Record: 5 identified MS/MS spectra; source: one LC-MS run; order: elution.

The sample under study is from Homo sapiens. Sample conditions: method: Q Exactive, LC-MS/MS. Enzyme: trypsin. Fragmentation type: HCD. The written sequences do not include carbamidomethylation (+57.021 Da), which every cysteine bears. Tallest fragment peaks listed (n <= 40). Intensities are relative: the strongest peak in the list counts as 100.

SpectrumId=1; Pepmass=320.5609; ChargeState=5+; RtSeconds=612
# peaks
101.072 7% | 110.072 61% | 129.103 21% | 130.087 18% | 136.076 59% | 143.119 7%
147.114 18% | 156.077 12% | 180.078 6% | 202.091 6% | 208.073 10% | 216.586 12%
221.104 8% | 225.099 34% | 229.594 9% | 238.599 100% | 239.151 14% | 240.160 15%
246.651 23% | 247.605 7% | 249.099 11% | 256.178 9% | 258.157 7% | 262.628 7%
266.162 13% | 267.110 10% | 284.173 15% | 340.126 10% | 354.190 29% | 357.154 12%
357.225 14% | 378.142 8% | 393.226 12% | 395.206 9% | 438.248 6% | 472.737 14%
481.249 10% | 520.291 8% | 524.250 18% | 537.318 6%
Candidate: SHDQAVRTYQEHK
Match confidence: near certain
Share of listed intensity explained: 60%
Fragment matches: 101.072 imm(Q) | 110.072 imm(H) | 129.103 y1-H2O | 130.087 y1-NH3 | 136.076 imm(Y) | 147.114 y1 | 225.099 b2 | 249.099 int. EH-H2O | 256.178 int. VR | 258.157 int. RT | 262.628 y4-NH3^2 | 266.162 y2-H2O | 267.110 int. EH | 284.173 y2 | 340.126 b3 | 354.190 y8^3 | 357.225 int. VRT | 395.206 y3-H2O | 472.737 y7-NH3^2 | 481.249 y7^2 | 520.291 int. VRTY | 524.250 y4-NH3

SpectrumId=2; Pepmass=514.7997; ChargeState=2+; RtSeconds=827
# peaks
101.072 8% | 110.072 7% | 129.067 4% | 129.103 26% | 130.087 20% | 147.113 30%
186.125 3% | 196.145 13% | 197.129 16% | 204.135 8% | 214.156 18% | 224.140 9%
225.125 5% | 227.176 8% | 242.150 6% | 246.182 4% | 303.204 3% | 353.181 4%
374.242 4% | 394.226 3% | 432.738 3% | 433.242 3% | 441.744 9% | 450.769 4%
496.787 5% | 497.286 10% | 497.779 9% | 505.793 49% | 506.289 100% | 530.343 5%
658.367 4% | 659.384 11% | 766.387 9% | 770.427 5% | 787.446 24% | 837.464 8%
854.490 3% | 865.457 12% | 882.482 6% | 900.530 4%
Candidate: QLQERAGVK
Match confidence: near certain
Share of listed intensity explained: 80%
Fragment matches: 101.072 a1 | 129.067 int. AG | 129.103 y1-H2O | 130.087 y1-NH3 | 147.113 y1 | 214.156 a2 | 224.140 b2-H2O | 225.125 b2-NH3 | 242.150 b2 | 246.182 y2 | 303.204 y3 | 353.181 b3-NH3 | 374.242 y4 | 394.226 y7^2 | 432.738 b8-H2O^2 | 433.242 b8-H2O^2+i | 441.744 b8^2 | 450.769 y8^2 | 505.793 parent-H2O^2 | 506.289 parent-NH3^2 | 530.343 y5 | 659.384 y6 | 766.387 b7-NH3 | 787.446 y7 | 854.490 a8 | 865.457 b8-NH3 | 882.482 b8 | 900.530 y8

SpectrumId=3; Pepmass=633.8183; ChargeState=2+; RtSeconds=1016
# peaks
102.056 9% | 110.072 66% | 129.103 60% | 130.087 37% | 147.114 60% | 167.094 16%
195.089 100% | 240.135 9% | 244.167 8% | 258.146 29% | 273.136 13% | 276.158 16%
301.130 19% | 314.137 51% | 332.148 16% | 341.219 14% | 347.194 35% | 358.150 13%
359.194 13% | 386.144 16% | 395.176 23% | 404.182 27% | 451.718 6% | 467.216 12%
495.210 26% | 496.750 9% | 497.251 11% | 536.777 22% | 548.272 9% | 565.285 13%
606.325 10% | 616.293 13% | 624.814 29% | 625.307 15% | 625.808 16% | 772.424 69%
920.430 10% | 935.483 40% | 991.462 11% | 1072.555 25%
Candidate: HGHYPNTIAEK
Match confidence: near certain
Share of listed intensity explained: 88%
Fragment matches: 102.056 imm(E) | 110.072 imm(H) | 129.103 y1-H2O | 130.087 y1-NH3 | 147.114 y1 | 167.094 a2 | 195.089 b2 | 258.146 y2-H2O | 273.136 int. HY-CO | 276.158 y2 | 301.130 int. HY | 314.137 b3-H2O | 332.148 b3 | 347.194 y3 | 358.150 int. GHY | 395.176 b7-H2O^2 | 404.182 b7^2 | 451.718 b8-H2O^2 | 467.216 a4 | 495.210 b4 | 536.777 y9^2 | 565.285 y10^2 | 624.814 parent-H2O^2 | 625.307 parent-NH3^2 | 625.808 parent-NH3^2+i | 772.424 y7 | 920.430 b8 | 935.483 y8 | 1072.555 y9

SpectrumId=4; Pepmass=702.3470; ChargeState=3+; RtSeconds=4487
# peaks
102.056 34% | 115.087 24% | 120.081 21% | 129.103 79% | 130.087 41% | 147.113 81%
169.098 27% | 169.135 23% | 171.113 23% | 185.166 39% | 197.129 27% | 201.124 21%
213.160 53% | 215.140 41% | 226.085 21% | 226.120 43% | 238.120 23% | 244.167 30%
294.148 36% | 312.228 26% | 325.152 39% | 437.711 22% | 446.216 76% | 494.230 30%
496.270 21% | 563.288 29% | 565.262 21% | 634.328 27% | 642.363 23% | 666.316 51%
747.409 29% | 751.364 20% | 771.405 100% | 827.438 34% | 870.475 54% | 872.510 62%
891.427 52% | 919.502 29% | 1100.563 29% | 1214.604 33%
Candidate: DSLRAVEVTENPQTAAEM(ox)K
Match confidence: near certain
Share of listed intensity explained: 58%
Fragment matches: 102.056 imm(E) | 129.103 y1-H2O | 130.087 y1-NH3 | 147.113 y1 | 171.113 int. AV | 201.124 int. SL | 226.120 int. PQ | 294.148 y2 | 325.152 y6-NH3^2 | 446.216 y8^2 | 494.230 y4 | 565.262 y5 | 642.363 b6 | 666.316 y6 | 771.405 b7 | 870.475 b8 | 891.427 y8 | 1100.563 b10 | 1214.604 b11

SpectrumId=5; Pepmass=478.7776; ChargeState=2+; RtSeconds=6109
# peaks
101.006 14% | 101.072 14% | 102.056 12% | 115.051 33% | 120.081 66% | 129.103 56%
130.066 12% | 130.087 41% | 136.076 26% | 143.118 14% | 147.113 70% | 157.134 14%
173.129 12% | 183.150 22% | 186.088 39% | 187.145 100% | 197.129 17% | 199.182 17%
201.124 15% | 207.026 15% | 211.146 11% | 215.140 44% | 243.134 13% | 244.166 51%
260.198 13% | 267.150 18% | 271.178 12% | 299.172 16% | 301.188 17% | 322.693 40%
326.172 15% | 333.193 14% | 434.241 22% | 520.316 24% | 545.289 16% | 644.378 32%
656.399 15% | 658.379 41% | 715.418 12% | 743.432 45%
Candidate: (carb)-AAILETAPK
Match confidence: near certain
Share of listed intensity explained: 34%
Fragment matches: 102.056 imm(E) | 115.051 b1 | 129.103 y1-H2O | 130.087 y1-NH3 | 147.113 y1 | 186.088 b2 | 244.166 y2 | 271.178 a3 | 299.172 b3 | 658.379 y6